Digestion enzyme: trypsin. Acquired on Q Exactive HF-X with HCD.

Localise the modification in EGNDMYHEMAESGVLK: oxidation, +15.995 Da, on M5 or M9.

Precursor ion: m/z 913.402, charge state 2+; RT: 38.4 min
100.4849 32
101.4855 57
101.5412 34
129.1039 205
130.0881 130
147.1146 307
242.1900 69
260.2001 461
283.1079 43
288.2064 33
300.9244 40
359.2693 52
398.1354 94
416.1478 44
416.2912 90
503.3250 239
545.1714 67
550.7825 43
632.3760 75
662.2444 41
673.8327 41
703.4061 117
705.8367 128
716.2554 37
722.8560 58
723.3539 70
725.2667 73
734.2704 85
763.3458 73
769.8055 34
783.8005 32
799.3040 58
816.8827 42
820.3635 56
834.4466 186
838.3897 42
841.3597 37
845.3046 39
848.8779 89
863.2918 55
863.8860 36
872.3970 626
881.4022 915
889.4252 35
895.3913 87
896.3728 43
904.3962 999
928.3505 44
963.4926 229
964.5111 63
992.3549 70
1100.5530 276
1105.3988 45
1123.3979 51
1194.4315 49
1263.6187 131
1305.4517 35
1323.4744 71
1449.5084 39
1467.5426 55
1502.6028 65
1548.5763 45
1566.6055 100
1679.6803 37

The location is M5: EGNDM(ox)YHEMAESGVLK. Modification at M5 explains y8 at 834.4466, y9 at 963.4926 and y10 at 1100.5530; modification at M9 does not.

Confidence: high
Peaks accounted for:
* 129.1039 = y1-18
* 130.0881 = y1-17
* 147.1146 = y1
* 242.1900 = y2-18
* 260.2001 = y2
* 283.1079 = b3-18
* 359.2693 = y3
* 398.1354 = b4-18
* 416.1478 = b4
* 416.2912 = y4
* 503.3250 = y5
* 545.1714 = b5-18
* 550.7825 = y10^2
* 632.3760 = y6
* 662.2444 = b11^2
* 673.8327 = y12-64^2
* 703.4061 = y7
* 705.8367 = y12^2
* 725.2667 = b13-18^2
* 734.2704 = b13^2
* 763.3458 = y13^2
* 783.8005 = b14^2
* 816.8827 = y15-64^2
* 820.3635 = y14^2
* 834.4466 = y8
* 845.3046 = b7-18
* 848.8779 = y15^2
* 881.4022 = parent-64^2
* 904.3962 = parent-18^2
* 928.3505 = b8-64
* 963.4926 = y9
* 992.3549 = b8
* 1100.5530 = y10
* 1123.3979 = b9
* 1194.4315 = b10
* 1263.6187 = y11
* 1305.4517 = b11-18
* 1323.4744 = b11
* 1449.5084 = b13-18
* 1467.5426 = b13
* 1502.6028 = b14-64
* 1548.5763 = b14-18
* 1566.6055 = b14
* 1679.6803 = b15